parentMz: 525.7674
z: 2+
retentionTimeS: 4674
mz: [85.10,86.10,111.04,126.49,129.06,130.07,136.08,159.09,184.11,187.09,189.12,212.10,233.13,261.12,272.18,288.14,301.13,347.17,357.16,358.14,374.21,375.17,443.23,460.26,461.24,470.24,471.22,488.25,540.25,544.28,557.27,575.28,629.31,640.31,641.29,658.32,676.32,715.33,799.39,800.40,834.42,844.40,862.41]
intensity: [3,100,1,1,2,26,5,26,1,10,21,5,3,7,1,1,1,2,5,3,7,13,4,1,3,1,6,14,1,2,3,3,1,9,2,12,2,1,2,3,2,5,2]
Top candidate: NPYLSTWLG
Estimated confidence: 99%
PTMs: none; Molecular formula: C50H71N11O14; Precursor mass error: +2.0 ppm; Intensity explained: 78%; Bond coverage: 5 of 8; From protein: Glutaminase A (SMACR_02525, A0A8S8ZQD4); Order taken from the database: N1-P2, T6-W7, L8-G9
Assignments: imm L/I 86.10, imm Y 136.08, imm W 159.09, a_2 184.11, y_2 189.12, b_2 212.10, int PY-CO 233.13, int PY 261.12, int TW 288.14, a_3 347.17, b_3-H2O 357.16, b_3-NH3 358.14, int PYL 374.21, b_3 375.17, a_4 460.26, int PYLS 461.24, b_4-H2O 470.24, b_4-NH3 471.22, b_4 488.25, b_5-H2O 557.27, b_5 575.28, b_6-H2O 658.32, a_7 834.42, b_7-H2O 844.40, b_7 862.41

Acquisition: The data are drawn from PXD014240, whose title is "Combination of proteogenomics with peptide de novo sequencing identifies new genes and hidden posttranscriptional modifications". The biological material was derived from Sordaria macrospora. The enzyme used for digestion was trypsin.